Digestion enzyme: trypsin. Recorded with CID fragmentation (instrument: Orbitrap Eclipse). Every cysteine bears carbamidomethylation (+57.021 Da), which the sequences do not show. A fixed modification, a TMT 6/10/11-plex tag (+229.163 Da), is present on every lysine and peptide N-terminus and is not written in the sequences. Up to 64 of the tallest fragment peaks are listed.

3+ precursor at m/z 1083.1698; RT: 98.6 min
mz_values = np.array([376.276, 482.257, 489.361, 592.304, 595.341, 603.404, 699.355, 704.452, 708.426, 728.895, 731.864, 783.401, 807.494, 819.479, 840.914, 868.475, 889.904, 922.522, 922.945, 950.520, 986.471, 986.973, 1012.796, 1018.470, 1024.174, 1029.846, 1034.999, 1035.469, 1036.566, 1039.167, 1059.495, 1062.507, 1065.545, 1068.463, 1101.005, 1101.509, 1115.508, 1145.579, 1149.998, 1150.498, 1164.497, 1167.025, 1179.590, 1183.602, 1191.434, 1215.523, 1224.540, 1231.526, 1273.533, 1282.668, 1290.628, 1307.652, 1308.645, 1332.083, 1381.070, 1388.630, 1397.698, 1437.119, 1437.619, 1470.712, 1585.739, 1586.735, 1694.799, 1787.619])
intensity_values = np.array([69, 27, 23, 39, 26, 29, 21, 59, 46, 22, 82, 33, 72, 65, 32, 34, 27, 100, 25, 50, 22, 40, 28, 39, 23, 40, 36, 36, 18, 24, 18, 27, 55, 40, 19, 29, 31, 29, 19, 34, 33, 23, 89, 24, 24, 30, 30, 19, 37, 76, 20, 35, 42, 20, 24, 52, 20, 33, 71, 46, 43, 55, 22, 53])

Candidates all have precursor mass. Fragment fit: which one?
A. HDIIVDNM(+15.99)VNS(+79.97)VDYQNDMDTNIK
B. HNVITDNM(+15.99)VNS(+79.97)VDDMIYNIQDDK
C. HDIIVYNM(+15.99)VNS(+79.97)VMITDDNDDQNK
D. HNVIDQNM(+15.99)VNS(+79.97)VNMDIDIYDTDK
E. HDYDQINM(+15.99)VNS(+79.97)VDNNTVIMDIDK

Option A: HDIIVDNM(+15.99)VNS(+79.97)VDYQNDMDTNIK.

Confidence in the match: 0.99
Labelled peaks: {"922.522": "b6", "1179.590": "y8", "1282.668": "b9", "807.494": "b5", "376.276": "y1", "819.479": "y5", "704.452": "y4", "1586.735": "y11 13C", "1065.545": "y7", "950.520": "y6", "708.426": "b4", "1470.712": "y10", "1585.739": "y11", "1308.645": "y9 13C", "592.304": "b8^2", "1307.652": "y9", "603.404": "y3", "482.257": "b2", "595.341": "b3", "1183.602": "b8", "489.361": "y2", "1290.628": "y9-NH3", "1036.566": "b7"}